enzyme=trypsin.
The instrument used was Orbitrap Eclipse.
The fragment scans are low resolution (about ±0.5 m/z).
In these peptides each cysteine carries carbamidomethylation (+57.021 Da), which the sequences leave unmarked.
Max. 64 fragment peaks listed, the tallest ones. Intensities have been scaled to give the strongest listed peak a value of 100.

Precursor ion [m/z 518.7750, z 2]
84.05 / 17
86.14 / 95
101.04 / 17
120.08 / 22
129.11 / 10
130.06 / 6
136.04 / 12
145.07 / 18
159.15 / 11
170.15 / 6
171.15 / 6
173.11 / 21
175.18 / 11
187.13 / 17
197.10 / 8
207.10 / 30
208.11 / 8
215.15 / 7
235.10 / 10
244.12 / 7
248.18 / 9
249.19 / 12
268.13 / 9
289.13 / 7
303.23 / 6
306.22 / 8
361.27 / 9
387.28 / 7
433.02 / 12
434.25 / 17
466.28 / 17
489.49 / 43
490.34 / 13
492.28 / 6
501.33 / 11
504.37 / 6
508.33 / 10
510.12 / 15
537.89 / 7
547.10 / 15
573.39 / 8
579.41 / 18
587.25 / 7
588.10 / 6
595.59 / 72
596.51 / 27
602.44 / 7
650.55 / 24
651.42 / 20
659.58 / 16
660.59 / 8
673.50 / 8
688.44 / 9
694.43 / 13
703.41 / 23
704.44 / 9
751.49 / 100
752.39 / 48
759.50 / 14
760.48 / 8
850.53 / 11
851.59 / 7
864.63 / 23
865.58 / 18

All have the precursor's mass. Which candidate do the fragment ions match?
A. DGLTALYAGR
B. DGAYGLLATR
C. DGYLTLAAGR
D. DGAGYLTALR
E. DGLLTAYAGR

A.

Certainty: 0.99
Marked peaks: immonium L/I 86.14, immonium Y 136.04, a2 145.07, b2 173.11, y1 175.18, y2-NH3 215.15, b3-H2O 268.13, y3 303.23, b4 387.28, y8++ 433.02, y4 466.28, prec-H2O++ 510.12, y5 579.41, y6 650.55, y7 751.49, y7 iso1 752.39, y8 864.63